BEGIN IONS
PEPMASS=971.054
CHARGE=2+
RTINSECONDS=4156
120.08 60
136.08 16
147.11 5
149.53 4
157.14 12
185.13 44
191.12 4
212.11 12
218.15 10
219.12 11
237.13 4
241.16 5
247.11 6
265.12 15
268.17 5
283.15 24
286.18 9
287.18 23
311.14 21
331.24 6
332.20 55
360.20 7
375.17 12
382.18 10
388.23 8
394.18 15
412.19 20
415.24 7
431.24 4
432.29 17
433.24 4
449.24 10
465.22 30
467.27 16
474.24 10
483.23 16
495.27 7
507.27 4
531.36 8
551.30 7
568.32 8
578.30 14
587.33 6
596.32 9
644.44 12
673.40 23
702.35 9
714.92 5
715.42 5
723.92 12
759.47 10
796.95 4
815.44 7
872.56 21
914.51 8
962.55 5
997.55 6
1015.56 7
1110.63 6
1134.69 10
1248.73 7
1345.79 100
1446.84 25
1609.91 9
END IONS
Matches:
1. IAFYTPNYVLDLVTLAK [very high, 99%]
Matched intensity: 83%
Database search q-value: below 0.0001
Order taken from the database: Y8-V9
Fragment matches:
120.08: immonium F
136.08: immonium Y
147.11: y(1)
157.14: a(2)
185.13: b(2)
191.12: int. AF-CO
212.11: int. PN
218.15: y(2)
219.12: int. AF
237.13: int. YT-CO
247.11: int. YT-H2O
265.12: int. YT
268.17: int. TLA-H2O
283.15: int. FY-CO
286.18: int. TLA
311.14: int. FY
331.24: y(3)
332.20: b(3)
375.17: int. PNY
382.18: int. AFY
394.18: int. FYT-H2O
412.19: int. FYT
432.29: y(4)
467.27: a(4)
474.24: int. PNYV
483.23: int. AFYT
495.27: b(4)
531.36: y(5)
568.32: a(5)
578.30: b(5)-H2O
587.33: int. PNYVL
596.32: b(5)
644.44: y(6)
673.40: y(12)²⁺
702.35: int. PNYVLD
714.92: y(13)-H2O²⁺
715.42: y(13)-H2O²⁺ 13C
723.92: y(13)²⁺
759.47: y(7)
872.56: y(8)
914.51: y(16)²⁺
1134.69: y(10)
1248.73: y(11)
1345.79: y(12)
1446.84: y(13)
1609.91: y(14)

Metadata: Sample details: material: bacterial cells; medium: meat simulation medium; time: exponential growth phase. The proteins underwent trypsin digestion. Fragment spectra were generated by HCD and measured on Q Exactive HF-X.